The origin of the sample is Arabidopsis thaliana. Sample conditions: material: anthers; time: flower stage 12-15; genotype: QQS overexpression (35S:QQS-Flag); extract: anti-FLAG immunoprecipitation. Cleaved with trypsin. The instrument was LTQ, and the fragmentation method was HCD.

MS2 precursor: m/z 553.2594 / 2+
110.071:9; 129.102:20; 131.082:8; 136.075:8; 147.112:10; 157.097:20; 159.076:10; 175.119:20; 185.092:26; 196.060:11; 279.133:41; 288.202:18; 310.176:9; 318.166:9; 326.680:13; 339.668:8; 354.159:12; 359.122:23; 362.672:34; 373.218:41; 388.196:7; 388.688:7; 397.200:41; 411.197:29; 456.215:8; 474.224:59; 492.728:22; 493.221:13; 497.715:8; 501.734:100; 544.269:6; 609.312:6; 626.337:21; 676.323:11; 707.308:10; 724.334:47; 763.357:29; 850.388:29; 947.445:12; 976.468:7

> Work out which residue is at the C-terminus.
R, that is, arginine.

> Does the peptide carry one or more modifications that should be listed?
No modification to report.

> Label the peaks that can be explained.
175.119 [y1 +R]; 373.218 [y3 +PT]; 676.323 [y6 +TSD]; 763.357 [y7 +S]; 850.388 [y8 +S]; 947.445 [y9 +P]; 474.224 [y9^2]; 159.076 [b2 +AS]; 279.133 [y5-H2O^2]; 131.082 [a2]

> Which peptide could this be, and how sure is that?
1) ASPSSTSDPTR - 99%